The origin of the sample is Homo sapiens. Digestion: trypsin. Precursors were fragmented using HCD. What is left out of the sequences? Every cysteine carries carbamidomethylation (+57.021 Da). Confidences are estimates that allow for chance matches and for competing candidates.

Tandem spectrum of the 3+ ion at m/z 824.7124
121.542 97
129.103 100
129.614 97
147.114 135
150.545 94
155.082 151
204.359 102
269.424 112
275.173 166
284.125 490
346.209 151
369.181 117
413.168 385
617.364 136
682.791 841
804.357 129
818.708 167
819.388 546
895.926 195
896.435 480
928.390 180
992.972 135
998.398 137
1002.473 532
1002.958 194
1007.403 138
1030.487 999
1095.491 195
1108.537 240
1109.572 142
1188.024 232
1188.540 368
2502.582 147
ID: PGEEGPDGERAPGDSTTSDASLAQK (almost certain, 99%)
Chemical formula: C99H158N30O44 | Mass error: +4.3 ppm | Matched intensity: 62% | Backbone bonds with an ion: 12 of 24 | Species: Homo sapiens | Observed mass: 2471.115 Da | Order taken from the database: G5-D7, G8-A11, P12-D14, S15-D19, A20-S21
Annotation:
mz,ion
129.103,y1-18
147.114,y1
155.082,b2
275.173,y2
284.125,b3
346.209,y3
413.168,b4
617.364,y6
682.791,b14(2+)
818.708,parent-18(3+)
895.926,y18(2+)
928.390,b19(2+)
992.972,y20-18(2+)
998.398,b21-18(2+)
1007.403,b21(2+)
1030.487,y21(2+)
1095.491,b11
1108.537,y11
1188.024,y24(2+)